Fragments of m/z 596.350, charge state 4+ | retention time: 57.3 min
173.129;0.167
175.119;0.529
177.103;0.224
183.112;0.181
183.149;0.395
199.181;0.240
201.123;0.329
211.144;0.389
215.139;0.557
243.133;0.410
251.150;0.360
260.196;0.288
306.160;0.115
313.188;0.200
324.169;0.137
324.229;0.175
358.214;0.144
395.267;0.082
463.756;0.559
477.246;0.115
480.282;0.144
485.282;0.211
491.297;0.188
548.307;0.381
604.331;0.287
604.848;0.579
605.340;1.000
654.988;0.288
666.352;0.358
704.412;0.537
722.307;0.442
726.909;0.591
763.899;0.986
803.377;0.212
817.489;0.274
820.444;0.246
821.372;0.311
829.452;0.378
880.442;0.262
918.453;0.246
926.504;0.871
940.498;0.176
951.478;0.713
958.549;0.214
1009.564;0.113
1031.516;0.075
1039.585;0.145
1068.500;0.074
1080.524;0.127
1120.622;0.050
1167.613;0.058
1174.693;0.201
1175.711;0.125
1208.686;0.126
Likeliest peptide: RPPPPNSVIHLPFIIVNTSRK
Posterior probability: 90%
Modifications: none
Elemental formula: C110H180N32O27
Calculated mass: 2381.3696 Da
Cleavages seen: 8 of 20
Order not shown by the fragments: R1-I9, P12-F13, T18-K21
Peaks accounted for: y4+ = 491.30; y5+ = 605.34; y6+ = 704.41; y7+ = 817.49; y10+ = 1174.69; b9+ = 958.55; b10++ = 548.31; b11+ = 1208.69; b11++ = 604.85; b13++ = 726.91; internal LPF = 358.21

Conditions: The material is from Mus musculus. Conditions of this sample: material: nuclear extract; extract: GFP-trap immunoprecipitate. Proteolysis: trypsin. Peptides were fragmented with HCD and the spectra were recorded on Q Exactive HF-X.